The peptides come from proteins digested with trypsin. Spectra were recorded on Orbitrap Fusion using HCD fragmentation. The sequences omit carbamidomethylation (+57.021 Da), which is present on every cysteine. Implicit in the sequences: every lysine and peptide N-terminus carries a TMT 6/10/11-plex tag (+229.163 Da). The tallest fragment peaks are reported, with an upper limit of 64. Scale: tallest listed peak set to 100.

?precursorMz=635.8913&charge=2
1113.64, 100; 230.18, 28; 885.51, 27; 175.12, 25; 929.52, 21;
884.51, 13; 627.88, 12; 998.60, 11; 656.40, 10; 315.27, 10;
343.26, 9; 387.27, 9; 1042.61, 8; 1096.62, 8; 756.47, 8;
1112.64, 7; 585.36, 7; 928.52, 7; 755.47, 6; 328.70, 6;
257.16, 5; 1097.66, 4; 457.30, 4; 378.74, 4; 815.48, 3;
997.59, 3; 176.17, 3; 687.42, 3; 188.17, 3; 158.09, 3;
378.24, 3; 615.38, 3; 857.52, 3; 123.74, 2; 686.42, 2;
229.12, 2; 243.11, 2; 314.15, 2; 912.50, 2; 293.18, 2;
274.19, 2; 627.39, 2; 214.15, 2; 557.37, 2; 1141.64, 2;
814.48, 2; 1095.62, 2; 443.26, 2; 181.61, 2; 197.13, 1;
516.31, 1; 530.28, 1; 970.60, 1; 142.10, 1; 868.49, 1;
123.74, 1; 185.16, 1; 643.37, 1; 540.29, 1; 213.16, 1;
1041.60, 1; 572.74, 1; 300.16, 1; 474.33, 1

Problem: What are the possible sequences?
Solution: INQAVEIVR
Conf.: 99%

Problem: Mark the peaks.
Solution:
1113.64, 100 unassigned; 230.18, 28 unassigned; 885.51, 27 unassigned; 175.12, 25 y1; 929.52, 21 unassigned;
884.51, 13 b6; 627.88, 12 unassigned; 998.60, 11 unassigned; 656.40, 10 b4; 315.27, 10 a1;
343.26, 9 b1; 387.27, 9 y3; 1042.61, 8 unassigned; 1096.62, 8 unassigned; 756.47, 8 unassigned;
1112.64, 7 unassigned; 585.36, 7 b3; 928.52, 7 y8; 755.47, 6 b5; 328.70, 6 unassigned;
257.16, 5 y2-NH3; 1097.66, 4 unassigned; 457.30, 4 b2; 378.74, 4 unassigned; 815.48, 3 unassigned;
997.59, 3 b7; 176.17, 3 unassigned; 687.42, 3 unassigned; 188.17, 3 unassigned; 158.09, 3 y1-NH3;
378.24, 3 unassigned; 615.38, 3 y5; 857.52, 3 unassigned; 123.74, 2 unassigned; 686.42, 2 y6;
229.12, 2 unassigned; 243.11, 2 unassigned; 314.15, 2 NQA internal; 912.50, 2 unassigned; 293.18, 2 unassigned;
274.19, 2 y2; 627.39, 2 unassigned; 214.15, 2 unassigned; 557.37, 2 a3; 1141.64, 2 unassigned;
814.48, 2 y7; 1095.62, 2 unassigned; 443.26, 2 unassigned; 181.61, 2 unassigned; 197.13, 1 unassigned;
516.31, 1 y4; 530.28, 1 unassigned; 970.60, 1 unassigned; 142.10, 1 unassigned; 868.49, 1 unassigned;
123.74, 1 unassigned; 185.16, 1 unassigned; 643.37, 1 unassigned; 540.29, 1 unassigned; 213.16, 1 unassigned;
1041.60, 1 unassigned; 572.74, 1 unassigned; 300.16, 1 AVE internal; 474.33, 1 unassigned